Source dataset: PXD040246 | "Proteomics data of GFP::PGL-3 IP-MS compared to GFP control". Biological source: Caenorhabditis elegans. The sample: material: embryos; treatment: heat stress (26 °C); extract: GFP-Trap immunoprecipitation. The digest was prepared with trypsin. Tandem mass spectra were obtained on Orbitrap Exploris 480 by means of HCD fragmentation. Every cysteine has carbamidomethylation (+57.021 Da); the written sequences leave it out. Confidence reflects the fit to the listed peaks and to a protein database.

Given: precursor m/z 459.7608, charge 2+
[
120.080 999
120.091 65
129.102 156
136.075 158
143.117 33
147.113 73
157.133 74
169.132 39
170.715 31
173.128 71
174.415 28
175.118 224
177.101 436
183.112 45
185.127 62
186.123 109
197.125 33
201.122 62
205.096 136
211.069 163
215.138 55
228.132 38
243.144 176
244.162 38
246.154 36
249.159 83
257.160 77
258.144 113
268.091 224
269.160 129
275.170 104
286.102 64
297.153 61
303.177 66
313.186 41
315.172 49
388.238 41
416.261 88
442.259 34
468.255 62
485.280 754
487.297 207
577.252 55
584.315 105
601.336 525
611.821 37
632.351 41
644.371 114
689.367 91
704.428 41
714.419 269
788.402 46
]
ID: GFINALQR, 99%
Modifications: none; Molecular formula: C41H67N13O11; Theoretical neutral mass: 917.5083 Da; Bonds covered: 6 of 7; Protein: Peptidase M3A/M3B catalytic domain-containing protein (eelo-2, O62512); Neutral mass: 917.507 Da; Residues whose order the peaks leave open: G1-F2
Fragment annotation:
ion	m/z
Imm-F	120.080
internal AL-CO	157.133
y1	175.118
a2	177.101
internal AL	185.127
b2	205.096
internal IN	228.132
y2	303.177
internal ALQ	313.186
y3	416.261
y4	487.297
y5-NH3	584.315
y5	601.336
y6	714.419